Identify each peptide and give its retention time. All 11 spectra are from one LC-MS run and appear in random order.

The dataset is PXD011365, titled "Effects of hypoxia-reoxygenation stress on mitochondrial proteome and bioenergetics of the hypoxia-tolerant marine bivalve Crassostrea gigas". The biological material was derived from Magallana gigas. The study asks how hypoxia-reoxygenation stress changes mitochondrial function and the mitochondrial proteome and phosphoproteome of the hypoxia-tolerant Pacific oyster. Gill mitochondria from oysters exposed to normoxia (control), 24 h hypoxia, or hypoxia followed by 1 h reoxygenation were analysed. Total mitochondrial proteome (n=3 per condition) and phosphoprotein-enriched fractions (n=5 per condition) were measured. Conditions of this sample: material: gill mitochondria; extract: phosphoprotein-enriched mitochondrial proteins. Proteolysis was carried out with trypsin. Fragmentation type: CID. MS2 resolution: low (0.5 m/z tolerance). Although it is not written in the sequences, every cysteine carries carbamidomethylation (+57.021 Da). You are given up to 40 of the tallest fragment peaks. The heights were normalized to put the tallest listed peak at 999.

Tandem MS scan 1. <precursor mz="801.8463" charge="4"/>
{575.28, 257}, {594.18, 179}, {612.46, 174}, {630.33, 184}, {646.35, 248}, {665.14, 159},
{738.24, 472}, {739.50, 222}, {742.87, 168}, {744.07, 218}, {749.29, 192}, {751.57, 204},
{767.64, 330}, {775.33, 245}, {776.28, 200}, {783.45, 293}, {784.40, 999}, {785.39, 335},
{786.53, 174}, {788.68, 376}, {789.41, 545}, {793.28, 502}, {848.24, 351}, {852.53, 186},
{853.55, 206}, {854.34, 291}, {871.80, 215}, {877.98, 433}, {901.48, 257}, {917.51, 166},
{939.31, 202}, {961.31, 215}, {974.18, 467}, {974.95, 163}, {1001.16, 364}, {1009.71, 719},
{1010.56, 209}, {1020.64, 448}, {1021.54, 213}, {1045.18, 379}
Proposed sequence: GKEEGEENDQAANEQTEQKQGEEAANENK - very strong, 99%
Peak identities: y5 (575.28), y6 (646.35), y7 (775.33), y9 (961.31), y14²⁺ (788.68), y15²⁺ (852.53), y17²⁺ (974.18), y18²⁺ (1009.71), y19²⁺ (1045.18), b6 (630.33), b11²⁺ (594.18), b14²⁺ (751.57), b26³⁺ (939.31)
Recorded at 33.0 min

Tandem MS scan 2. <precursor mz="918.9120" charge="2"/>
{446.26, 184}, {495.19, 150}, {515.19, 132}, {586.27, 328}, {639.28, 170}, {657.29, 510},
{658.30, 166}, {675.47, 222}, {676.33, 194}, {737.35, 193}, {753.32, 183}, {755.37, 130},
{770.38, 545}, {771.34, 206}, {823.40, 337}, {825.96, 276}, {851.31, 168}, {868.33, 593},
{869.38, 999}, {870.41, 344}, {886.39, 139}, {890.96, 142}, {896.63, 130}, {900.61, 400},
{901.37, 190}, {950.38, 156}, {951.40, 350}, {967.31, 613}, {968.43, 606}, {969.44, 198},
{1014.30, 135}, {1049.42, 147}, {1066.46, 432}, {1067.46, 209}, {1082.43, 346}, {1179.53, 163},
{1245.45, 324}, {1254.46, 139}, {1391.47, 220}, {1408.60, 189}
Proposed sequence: SVLEYYMQFDDPMAK - very strong, 99%
Peak identities: y4 (446.26), y6 (676.33), y7 (823.40), y8 (951.40), y9 (1082.43), y10 (1245.45), y11 (1408.60), y13²⁺ (825.96), b6 (755.37), b7 (886.39), b6-H2O (737.35), b7-H2O (868.33), b11 or y11-NH3 (1391.47)
Recorded at 137.9 min

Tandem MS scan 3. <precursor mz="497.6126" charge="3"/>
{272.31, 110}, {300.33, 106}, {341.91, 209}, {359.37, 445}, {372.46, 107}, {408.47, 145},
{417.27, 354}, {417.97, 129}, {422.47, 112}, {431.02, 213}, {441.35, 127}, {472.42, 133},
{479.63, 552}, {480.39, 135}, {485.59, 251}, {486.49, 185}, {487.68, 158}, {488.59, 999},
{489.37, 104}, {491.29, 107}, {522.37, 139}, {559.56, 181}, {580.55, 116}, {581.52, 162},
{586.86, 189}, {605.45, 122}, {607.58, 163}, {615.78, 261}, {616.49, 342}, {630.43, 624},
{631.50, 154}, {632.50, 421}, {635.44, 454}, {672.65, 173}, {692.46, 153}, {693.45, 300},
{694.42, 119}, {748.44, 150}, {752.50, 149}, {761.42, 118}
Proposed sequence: FLREDSLQELIK - very strong, 99%
Peak identities: y5 (630.43), y6²⁺ (372.46), y10²⁺ (615.78), y11²⁺ (672.65), b3 (417.27), b6 (748.44), y5 M+1 (631.50)
Recorded at 97.6 min

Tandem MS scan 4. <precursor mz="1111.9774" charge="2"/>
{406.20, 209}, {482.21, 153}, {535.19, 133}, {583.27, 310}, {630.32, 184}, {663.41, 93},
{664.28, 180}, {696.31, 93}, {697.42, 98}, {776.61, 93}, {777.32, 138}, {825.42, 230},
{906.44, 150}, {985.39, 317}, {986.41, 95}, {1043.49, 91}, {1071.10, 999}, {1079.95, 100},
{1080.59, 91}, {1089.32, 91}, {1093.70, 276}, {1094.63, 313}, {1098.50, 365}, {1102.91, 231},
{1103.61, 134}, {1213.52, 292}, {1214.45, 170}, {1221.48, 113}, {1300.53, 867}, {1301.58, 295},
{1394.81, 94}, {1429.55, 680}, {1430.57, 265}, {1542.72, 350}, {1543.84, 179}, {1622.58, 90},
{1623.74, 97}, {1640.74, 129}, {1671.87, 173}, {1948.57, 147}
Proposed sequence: QM(+15.99)FEELESDLCEITGYDK - very strong, 99%
Peak identities: y4 (482.21), y5 (583.27), y6 (696.31), y7 (825.42), y8 (985.39), y9 (1098.50), y10 (1213.52), y11 (1300.53), y12 (1429.55), y13 (1542.72), y14 (1671.87), b13 (1640.74), b3-NH3 (406.20), b4-NH3 (535.19), b5-NH3 (664.28), b6-NH3 (777.32), b7-NH3 (906.44), b10-NH3 (1221.48), b13-H2O (1622.58), precursor-H2O²⁺ (1102.91), y8 M+1 (986.41), y10 M+1 (1214.45), y11 M+1 (1301.58), y12 M+1 (1430.57), y13 M+1 (1543.84), b13-H2O M+1 (1623.74)
Recorded at 145.6 min

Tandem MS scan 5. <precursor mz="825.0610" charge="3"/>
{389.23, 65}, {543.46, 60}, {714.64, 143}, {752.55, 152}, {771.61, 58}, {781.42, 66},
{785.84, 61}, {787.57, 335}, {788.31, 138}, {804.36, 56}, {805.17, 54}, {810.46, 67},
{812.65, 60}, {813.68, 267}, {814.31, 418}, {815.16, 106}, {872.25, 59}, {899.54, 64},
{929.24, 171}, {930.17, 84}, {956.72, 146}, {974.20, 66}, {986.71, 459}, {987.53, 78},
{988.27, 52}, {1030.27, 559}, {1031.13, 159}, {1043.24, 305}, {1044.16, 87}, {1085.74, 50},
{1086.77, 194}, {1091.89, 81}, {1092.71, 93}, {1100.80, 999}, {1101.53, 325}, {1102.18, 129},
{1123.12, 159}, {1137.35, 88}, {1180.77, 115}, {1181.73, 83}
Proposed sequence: ICDLDNDSILNDGEVHQFQLK - very strong, 99%
Peak identities: y7 (899.54), y9 (1085.74), y14²⁺ (814.31), y15²⁺ (872.25), y16²⁺ (929.24), y17²⁺ (986.71), y18²⁺ (1043.24), y19²⁺ (1100.80), y20²⁺ (1180.77), b3 (389.23), b14²⁺ (788.31), y12²⁺ or b13-H2O²⁺ (714.64)
Recorded at 109.6 min

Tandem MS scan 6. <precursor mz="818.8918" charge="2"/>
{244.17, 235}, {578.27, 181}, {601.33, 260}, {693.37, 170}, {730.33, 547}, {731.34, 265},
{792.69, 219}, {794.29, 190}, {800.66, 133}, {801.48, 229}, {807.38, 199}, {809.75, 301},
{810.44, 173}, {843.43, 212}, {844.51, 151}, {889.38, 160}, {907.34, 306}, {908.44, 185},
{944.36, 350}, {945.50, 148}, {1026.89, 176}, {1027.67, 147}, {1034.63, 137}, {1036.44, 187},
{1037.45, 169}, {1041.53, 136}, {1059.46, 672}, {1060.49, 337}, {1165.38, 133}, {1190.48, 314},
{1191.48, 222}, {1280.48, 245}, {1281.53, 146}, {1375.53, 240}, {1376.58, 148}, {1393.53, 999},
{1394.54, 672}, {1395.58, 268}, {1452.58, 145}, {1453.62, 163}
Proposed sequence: AIDFMDTLEEDIPK - very strong, 99%
Peak identities: y2 (244.17), y5 (601.33), y6 (730.33), y7 (843.43), y8 (944.36), y9 (1059.46), y10 (1190.48), y12 (1452.58), b5 (578.27), b6 (693.37), b7 (794.29), b8 (907.34), b9 (1036.44), b10 (1165.38), b11 (1280.48), b12 (1393.53), y9-H2O (1041.53), b8-H2O (889.38), b12-H2O (1375.53), precursor-H2O²⁺ (809.75), y6 M+1 (731.34), b8 M+1 (908.44), y8 M+1 (945.50), y9 M+1 (1060.49), y10 M+1 (1191.48), b11 M+1 (1281.53), b12-H2O M+1 (1376.58), b12 M+1 (1394.54), y12 M+1 (1453.62)
Recorded at 150.5 min

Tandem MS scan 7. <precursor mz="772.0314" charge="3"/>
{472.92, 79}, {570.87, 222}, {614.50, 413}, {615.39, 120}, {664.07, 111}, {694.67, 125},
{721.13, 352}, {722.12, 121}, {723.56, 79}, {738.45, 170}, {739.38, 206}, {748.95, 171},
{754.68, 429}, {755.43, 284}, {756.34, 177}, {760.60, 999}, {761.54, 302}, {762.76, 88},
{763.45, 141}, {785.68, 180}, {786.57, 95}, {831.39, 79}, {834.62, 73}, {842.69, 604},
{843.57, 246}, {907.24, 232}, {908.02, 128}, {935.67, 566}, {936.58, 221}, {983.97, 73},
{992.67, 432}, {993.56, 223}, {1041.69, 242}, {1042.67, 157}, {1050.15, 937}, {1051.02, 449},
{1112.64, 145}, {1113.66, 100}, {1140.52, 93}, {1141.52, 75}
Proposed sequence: TNDNGENENVSPVIESNPEKK - very strong, 99%
Peak identities: y7 (831.39), y8²⁺ (472.92), y10 (1140.52), y10²⁺ (570.87), y11²⁺ (614.50), y12²⁺ (664.07), y13²⁺ (721.13), y14²⁺ (785.68), y15²⁺ (842.69), y17²⁺ (935.67), y18²⁺ (992.67), y19²⁺ (1050.15), y20³⁺ (738.45), y16²⁺ or b17²⁺ (907.24), y10 M+1 (1141.52)
Recorded at 44.6 min

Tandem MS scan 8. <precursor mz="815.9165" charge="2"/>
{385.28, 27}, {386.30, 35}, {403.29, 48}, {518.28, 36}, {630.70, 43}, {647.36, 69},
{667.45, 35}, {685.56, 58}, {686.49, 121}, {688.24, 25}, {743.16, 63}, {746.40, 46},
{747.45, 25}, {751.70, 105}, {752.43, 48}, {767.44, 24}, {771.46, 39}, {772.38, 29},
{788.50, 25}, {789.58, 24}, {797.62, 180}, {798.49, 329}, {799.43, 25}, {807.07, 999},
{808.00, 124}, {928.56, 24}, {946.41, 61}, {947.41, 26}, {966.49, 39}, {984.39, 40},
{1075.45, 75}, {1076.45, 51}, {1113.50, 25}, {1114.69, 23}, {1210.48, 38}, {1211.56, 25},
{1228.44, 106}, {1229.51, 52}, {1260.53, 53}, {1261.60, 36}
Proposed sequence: ELQGKEEAVEDQKK - very strong, 99%
Peak identities: y3 (403.29), y4 (518.28), y5 (647.36), y6 (746.40), y8 (946.41), y9 (1075.45), y11 (1260.53), y13²⁺ (751.70), b9 (984.39), b10 (1113.50), b11 (1228.44), y3-H2O (385.28), y3-NH3 (386.30), y8-H2O (928.56), b6-H2O (667.45), b9-H2O (966.49), b11-H2O (1210.48), precursor-H2O²⁺ (807.07), y6 M+1 (747.45), y8 M+1 (947.41), y9 M+1 (1076.45), b11 M+1 (1229.51), y11 M+1 (1261.60)
Recorded at 16.0 min

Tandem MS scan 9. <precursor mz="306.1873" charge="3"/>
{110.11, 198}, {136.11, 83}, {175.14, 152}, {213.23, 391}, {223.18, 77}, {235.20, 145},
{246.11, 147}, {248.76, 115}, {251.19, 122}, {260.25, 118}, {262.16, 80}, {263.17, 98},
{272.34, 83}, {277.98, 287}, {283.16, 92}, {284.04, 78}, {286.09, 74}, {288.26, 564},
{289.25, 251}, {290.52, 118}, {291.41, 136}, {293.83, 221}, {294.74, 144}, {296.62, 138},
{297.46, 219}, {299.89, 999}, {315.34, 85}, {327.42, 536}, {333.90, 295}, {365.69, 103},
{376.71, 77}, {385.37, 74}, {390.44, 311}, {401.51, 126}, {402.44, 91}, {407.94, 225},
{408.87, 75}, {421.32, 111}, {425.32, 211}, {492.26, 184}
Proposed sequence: HLGLAHIR - very strong, 99%
Peak identities: y1 (175.14), y2 (288.26), y3 (425.32), y3²⁺ (213.23), y4²⁺ (248.76), y6²⁺ (333.90), y7²⁺ (390.44), b2 (251.19), b4 (421.32), b5 (492.26), b6²⁺ (315.34), a2 (223.18), imm(H) (110.11)
Recorded at 22.5 min

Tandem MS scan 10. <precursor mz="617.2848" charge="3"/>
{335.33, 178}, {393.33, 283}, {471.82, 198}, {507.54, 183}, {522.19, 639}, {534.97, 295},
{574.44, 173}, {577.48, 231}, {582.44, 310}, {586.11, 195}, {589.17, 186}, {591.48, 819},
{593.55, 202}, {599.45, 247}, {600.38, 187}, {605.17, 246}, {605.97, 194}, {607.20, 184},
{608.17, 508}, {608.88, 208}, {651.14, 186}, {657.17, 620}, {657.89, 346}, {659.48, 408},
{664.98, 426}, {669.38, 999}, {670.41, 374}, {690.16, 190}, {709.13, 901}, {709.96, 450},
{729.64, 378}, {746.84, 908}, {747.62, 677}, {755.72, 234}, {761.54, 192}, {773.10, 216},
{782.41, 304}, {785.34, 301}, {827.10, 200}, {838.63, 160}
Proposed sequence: SKLDYTEACLFESMR - very strong, 99%
Peak identities: y3 (393.33), y4 (522.19), y5 (669.38), y5²⁺ (335.33), y6 (782.41), y7²⁺ (471.82), y8²⁺ (507.54), y12²⁺ (761.54), b9²⁺ (534.97), b10²⁺ (591.48), b11²⁺ (664.98), b12²⁺ (729.64), b13²⁺ (773.10), b14²⁺ (838.63), y5 M+1 (670.41)
Recorded at 103.8 min

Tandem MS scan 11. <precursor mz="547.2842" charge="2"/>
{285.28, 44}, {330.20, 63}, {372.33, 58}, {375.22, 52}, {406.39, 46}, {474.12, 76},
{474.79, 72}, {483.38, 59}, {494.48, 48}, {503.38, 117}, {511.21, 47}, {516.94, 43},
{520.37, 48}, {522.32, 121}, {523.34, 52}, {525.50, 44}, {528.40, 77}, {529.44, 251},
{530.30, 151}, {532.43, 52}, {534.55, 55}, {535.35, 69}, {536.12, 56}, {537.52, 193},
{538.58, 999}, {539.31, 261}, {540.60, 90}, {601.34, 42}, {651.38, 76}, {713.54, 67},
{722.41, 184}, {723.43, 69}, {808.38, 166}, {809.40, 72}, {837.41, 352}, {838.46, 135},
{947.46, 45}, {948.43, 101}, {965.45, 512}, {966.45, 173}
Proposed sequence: KQDAEFLSR - very strong, 99%
Peak identities: y3 (375.22), y4 (522.32), y5 (651.38), y6 (722.41), y7 (837.41), y8 (965.45), y8²⁺ (483.38), b3 (372.33), y8-H2O (947.46), y8-NH3 (948.43), precursor-H2O²⁺ (538.58), y4 M+1 (523.34), y6 M+1 (723.43), y7 M+1 (838.46), y8 M+1 (966.45)
Recorded at 33.9 min